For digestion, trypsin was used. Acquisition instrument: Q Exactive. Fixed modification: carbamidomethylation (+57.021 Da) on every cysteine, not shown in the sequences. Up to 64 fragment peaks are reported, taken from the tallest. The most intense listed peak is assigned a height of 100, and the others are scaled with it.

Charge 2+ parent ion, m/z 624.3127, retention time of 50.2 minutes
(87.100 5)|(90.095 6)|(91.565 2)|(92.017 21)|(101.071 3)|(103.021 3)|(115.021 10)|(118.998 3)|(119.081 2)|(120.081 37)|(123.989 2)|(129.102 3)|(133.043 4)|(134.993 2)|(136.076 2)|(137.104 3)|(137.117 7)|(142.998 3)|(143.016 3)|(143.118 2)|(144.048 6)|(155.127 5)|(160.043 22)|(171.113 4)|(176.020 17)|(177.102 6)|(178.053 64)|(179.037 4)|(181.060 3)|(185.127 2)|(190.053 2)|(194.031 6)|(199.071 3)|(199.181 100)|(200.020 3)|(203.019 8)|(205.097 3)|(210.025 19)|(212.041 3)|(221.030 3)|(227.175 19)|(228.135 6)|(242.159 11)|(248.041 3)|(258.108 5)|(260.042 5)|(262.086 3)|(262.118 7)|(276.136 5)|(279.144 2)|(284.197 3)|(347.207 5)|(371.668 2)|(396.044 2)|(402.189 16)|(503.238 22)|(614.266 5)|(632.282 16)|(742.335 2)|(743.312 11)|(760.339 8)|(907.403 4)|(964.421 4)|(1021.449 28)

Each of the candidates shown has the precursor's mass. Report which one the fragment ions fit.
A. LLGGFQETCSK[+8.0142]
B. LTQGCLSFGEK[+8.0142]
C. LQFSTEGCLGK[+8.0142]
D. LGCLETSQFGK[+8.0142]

Answer: A
Counting the matched b and y ions gives 11 for A, 1 for B, 1 for C and 2 for D.

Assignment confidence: 99%
Peak assignments: 101.071 [imm Q]; 120.081 [imm F]; 133.043 [imm C(cam)]; 137.117 [y(1)-H2O]; 143.118 [int. LG-CO]; 155.127 [y(1)]; 171.113 [int. LG]; 177.102 [int. GF-CO]; 199.181 [a(2)]; 205.097 [int. GF]; 227.175 [b(2)]; 228.135 [int. LGG]; 242.159 [y(2)]; 258.108 [int. QE]; 262.086 [int. TC]; 262.118 [int. GGF]; 276.136 [int. FQ]; 284.197 [b(3)]; 371.668 [y(6)-H2O²⁺]; 402.189 [y(3)]; 503.238 [y(4)]; 614.266 [y(5)-H2O]; 632.282 [y(5)]; 743.312 [y(6)-NH3]; 760.339 [y(6)]; 907.403 [y(7)]; 964.421 [y(8)]; 1021.449 [y(9)]